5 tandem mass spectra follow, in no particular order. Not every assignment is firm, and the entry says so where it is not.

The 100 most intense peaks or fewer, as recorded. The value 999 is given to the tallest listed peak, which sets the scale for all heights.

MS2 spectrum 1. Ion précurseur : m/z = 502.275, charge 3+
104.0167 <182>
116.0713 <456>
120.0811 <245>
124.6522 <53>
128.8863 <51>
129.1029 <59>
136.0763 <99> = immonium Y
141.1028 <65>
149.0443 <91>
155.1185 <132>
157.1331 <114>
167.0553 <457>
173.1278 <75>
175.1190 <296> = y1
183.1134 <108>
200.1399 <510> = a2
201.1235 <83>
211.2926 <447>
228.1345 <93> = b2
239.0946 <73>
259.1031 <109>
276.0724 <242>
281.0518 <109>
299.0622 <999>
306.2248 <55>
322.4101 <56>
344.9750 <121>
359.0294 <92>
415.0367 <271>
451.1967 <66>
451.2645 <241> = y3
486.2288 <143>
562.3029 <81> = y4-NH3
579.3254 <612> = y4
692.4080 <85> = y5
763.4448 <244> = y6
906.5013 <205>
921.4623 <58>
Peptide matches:
1. NITNGLEAIQYLR | 99%
Explained intensity: 30% | Bonds covered: 6 of 12

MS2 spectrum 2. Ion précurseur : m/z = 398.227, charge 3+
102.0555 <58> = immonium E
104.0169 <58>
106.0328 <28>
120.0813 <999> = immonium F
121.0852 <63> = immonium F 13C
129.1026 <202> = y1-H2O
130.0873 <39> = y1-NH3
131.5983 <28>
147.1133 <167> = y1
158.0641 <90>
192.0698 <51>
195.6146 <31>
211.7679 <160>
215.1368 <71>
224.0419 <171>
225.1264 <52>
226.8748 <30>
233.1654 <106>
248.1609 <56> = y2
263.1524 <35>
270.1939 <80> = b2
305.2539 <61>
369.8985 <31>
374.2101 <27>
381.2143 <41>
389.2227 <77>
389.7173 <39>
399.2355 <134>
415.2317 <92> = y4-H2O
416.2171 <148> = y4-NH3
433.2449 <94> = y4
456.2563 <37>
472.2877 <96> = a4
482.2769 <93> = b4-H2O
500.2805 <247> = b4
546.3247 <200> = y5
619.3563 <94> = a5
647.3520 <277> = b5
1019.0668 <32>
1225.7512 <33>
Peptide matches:
1. RLETFLQGTK | 99%
Explained intensity: 68% | Bonds covered: 6 of 9

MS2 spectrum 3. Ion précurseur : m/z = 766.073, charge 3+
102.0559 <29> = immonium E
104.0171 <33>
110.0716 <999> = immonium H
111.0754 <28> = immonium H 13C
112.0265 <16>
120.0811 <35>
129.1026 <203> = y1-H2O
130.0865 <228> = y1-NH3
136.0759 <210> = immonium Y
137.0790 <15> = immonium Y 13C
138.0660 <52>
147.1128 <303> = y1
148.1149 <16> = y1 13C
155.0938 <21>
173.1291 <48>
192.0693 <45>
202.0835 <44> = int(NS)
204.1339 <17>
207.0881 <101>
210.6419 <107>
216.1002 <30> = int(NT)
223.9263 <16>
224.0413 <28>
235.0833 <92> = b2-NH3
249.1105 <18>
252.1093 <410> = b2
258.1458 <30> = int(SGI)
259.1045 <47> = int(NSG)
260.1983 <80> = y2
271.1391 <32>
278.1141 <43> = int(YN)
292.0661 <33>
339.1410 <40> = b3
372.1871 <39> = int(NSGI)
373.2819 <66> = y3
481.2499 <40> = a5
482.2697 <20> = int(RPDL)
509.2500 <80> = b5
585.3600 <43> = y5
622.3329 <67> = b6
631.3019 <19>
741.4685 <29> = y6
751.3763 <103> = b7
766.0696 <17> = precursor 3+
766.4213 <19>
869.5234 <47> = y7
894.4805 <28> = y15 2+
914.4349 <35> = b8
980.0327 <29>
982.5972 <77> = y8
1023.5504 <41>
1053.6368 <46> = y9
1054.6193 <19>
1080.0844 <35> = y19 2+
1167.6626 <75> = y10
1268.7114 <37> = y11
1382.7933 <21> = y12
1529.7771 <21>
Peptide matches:
1. HNSGILEYNTNALQRPDLLK | 99%
Explained intensity: 83% | Bonds covered: 17 of 19

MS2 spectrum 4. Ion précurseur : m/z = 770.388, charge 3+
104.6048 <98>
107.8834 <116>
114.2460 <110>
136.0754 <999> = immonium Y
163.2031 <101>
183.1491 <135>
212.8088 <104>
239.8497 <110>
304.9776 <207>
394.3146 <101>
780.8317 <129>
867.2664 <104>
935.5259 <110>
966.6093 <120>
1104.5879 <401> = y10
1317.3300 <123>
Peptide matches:
1. NNEIAAAAC[+71.0371]YLPLSESPFISK | 60%
2. anything else | 40%

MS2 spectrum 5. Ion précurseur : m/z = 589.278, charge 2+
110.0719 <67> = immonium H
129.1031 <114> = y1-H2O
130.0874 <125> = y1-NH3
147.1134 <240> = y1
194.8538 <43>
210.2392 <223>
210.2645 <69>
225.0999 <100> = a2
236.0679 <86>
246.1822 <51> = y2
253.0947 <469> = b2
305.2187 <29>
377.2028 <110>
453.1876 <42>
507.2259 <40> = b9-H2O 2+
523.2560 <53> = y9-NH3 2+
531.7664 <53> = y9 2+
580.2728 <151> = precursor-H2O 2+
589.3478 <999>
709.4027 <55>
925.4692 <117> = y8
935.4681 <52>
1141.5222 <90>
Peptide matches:
1. DHTDKDGYVK | 90%
Explained intensity: 47% | Bonds covered: 4 of 9

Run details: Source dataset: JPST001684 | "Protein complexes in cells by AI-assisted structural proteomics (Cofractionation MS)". The material is from Bacillus subtilis subsp. subtilis str. 168. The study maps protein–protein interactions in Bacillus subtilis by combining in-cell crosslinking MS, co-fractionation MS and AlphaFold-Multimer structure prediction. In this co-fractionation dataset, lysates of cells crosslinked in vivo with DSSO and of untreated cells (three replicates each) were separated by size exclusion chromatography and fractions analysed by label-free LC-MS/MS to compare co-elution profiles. The sample was digested using trypsin. Tandem mass spectra were obtained on Q Exactive.